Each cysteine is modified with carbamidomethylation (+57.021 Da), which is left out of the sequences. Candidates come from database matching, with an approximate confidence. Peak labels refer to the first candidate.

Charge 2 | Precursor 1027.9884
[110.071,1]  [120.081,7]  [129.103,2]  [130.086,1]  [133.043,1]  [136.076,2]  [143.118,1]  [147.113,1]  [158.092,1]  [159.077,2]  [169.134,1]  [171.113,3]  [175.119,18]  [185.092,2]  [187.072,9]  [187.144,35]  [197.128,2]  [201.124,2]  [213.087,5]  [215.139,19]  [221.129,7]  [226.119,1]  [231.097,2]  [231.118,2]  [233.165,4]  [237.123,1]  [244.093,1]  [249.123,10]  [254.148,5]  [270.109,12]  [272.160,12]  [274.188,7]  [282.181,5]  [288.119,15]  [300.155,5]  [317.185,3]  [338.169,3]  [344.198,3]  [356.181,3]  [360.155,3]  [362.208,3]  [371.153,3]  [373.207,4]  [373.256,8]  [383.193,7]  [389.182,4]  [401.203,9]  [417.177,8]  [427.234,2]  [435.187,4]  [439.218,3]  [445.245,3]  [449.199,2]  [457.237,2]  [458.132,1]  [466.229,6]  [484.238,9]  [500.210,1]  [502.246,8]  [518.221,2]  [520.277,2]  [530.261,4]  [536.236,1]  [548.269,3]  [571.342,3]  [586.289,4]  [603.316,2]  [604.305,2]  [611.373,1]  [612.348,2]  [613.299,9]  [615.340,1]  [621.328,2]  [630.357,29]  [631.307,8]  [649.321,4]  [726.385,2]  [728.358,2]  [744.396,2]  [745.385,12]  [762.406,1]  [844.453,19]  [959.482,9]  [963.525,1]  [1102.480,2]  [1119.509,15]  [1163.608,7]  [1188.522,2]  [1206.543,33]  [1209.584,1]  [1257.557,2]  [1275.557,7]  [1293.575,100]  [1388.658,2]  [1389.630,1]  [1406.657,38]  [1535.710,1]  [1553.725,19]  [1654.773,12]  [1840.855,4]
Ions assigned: 175.119 y1; 274.188 y2; 373.256 y3; 630.357 y5; 745.385 y6; 844.453 y7; 959.482 y8; 1119.509 y9; 1206.543 y10; 1293.575 y11; 1406.657 y12; 1553.725 y13; 1654.773 y14; 1840.855 y16; 215.139 b2; 272.160 b3; 401.203 b4; 502.246 b5; 649.321 b6; 762.406 b7; 158.092 y1-NH3; 612.348 y5-H2O; 728.358 y6-NH3; 1102.480 y9-NH3; 1188.522 y10-H2O; 1275.557 y11-H2O; 1388.658 y12-H2O; 1389.630 y12-NH3; 1535.710 y13-H2O; 197.128 b2-H2O; 254.148 b3-H2O; 383.193 b4-H2O; 484.238 b5-H2O; 631.307 b6-H2O; 744.396 b7-H2O; 187.144 a2; 373.207 a4; 621.328 a6; 143.118 internal LG-CO; 159.077 internal GE-CO; 171.113 internal LG; 187.072 internal GE; 201.124 internal IS; 213.087 internal ET-H2O; 221.129 internal TF-CO; 231.097 internal ET; 244.093 internal DQ; 249.123 internal TF; 270.109 internal GET-H2O; 288.119 internal GET; 300.155 internal LGE; 344.198 internal TFI-H2O; 362.208 internal TFI; 435.187 internal GETF; 120.081 imm. F; 133.043 imm. C(cam)
Putative IDs:
  TLGETFISSCDVDQEVVR (0.99)
Modifications: only the fixed ones
Formula: C86H139N23O33S
Precursor mass error: -0.2 ppm
Bonds covered: 15 of 17
Neutral mass: 2053.962 Da
Order not fixed by the main ion series: T1-L2, Q14-E15

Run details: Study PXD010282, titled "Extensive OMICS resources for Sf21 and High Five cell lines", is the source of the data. Species in the dataset: Spodoptera frugiperda and Trichoplusia ni. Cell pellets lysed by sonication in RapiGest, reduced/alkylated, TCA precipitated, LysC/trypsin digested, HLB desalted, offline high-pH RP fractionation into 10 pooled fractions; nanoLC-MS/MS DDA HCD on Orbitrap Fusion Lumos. Conditions of this sample: strain: Sf21; material: cells; extract: tryptic peptides, high pH reversed-phase prefractionated; method: MaxQuant Andromeda peak list, HCD FTMS. The protease used was trypsin. The peak lists were processed by MaxQuant, which moves fragments of known charge to their 1+ m/z.